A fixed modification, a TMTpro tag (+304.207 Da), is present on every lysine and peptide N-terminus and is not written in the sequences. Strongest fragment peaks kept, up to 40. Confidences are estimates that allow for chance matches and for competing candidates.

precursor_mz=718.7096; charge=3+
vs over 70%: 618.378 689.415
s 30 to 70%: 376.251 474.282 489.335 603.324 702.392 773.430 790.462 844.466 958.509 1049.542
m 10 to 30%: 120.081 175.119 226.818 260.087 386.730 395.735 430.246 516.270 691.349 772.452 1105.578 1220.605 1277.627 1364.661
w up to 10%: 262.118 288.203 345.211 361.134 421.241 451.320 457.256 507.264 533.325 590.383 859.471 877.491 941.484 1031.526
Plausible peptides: {"ALEATSGDFNAAVEWLR": "99%"}
Error: -0.4 ppm | Matched intensity: 86% | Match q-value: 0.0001 | Source protein: Elongation factor Ts (tsf, P61331) | Position in protein: 25-41 | Protein's organism: Bdellovibrio bacteriovorus | Order not fixed by the main ion series: none
Peak annotations: {"618.378": "b3", "689.415": "b4", "773.430": "y6", "844.466": "y7", "958.509": "y8", "702.392": "y5", "1049.542": "b8", "489.335": "b2", "603.324": "y4", "790.462": "b5", "376.251": "b1", "474.282": "y3", "120.081": "imm(F)", "1105.578": "y9", "1277.627": "y11", "260.087": "SGD internal", "772.452": "b5-H2O", "175.119": "y1", "1364.661": "y12", "1220.605": "y10", "262.118": "FN internal", "288.203": "y2", "877.491": "b6", "590.383": "a3", "361.134": "TSGD internal", "941.484": "y8-NH3", "457.256": "y3-NH3", "1031.526": "b8-H2O"}

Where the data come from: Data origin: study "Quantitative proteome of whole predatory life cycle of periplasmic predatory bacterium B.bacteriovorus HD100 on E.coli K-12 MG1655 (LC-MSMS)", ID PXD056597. Taxonomy: Bdellovibrio bacteriovorus HD100. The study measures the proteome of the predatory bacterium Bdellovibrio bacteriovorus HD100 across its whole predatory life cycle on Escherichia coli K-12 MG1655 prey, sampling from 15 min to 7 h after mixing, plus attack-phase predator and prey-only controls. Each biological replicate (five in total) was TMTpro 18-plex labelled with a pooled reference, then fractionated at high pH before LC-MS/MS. Sample conditions: strain: HD100 and K-12 MG1655; material: cell pellet; genotype: wild type; medium: Ca/HEPES buffer. The peptides come from proteins digested with trypsin. Mass spectrometer used: Orbitrap Fusion Lumos.